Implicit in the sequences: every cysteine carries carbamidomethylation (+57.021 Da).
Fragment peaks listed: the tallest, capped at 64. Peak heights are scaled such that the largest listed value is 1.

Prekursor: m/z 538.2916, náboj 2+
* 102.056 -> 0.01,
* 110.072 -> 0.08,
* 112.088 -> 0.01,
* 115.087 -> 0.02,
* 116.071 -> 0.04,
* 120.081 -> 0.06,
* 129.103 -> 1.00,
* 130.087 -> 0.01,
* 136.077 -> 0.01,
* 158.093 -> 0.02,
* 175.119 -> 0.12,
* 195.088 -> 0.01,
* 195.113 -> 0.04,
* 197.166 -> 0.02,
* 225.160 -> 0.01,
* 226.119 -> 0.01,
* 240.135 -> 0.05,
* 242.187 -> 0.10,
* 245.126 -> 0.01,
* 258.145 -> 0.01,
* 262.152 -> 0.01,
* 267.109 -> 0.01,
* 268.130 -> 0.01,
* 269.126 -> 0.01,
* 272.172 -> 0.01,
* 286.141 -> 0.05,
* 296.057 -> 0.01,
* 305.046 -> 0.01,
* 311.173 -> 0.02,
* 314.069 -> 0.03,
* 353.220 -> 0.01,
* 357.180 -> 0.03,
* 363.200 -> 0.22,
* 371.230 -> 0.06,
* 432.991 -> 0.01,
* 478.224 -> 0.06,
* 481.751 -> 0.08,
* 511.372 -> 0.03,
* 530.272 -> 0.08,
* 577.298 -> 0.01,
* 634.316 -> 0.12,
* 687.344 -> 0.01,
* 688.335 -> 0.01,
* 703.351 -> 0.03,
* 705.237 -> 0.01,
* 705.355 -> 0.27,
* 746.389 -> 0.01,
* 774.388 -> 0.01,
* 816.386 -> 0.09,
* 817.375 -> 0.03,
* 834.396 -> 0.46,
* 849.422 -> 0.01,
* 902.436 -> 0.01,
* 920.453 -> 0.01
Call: LKEAGVDTSR, probability 99%
Calculated mass: 1074.5669 Da
Intensity explained: 52%
Backbone bonds with an ion: 9 of 9
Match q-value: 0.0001
Protein's organism: Neurospora crassa
Neutral mass: 1074.569 Da
Order not shown by the fragments: none
Explained peaks: y(1) 175.12, y(2) 262.15, y(3) 363.20, y(4) 478.22, y(5) 577.30, y(6) 634.32, y(7) 705.36, y(8) 834.40, y(9) 2+ 481.75, b(2) 242.19, b(3) 371.23, y(1)-NH3 158.09, y(2)-NH3 245.13, y(7)-H2O 687.34, y(7)-NH3 688.34, y(8)-H2O 816.39, y(8)-NH3 817.38, b(2)-NH3 225.16, b(3)-H2O 353.22, internal-KE-H2O 240.14, internal-KE 258.15, internal-EAGV 357.18, Imm-E 102.06, Imm-R-NH3 112.09

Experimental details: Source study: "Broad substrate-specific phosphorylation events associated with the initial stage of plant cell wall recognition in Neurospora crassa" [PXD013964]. Organism: Neurospora crassa. The sample: strain: FGSC 2489; genotype: wild type; medium: Vogel's salts, pre-grown on 2% sucrose; treatment: cellobiose; dose: 0.5%; time: 2 minute. The proteins were cleaved with trypsin. Instrument for these spectra: Q Exactive.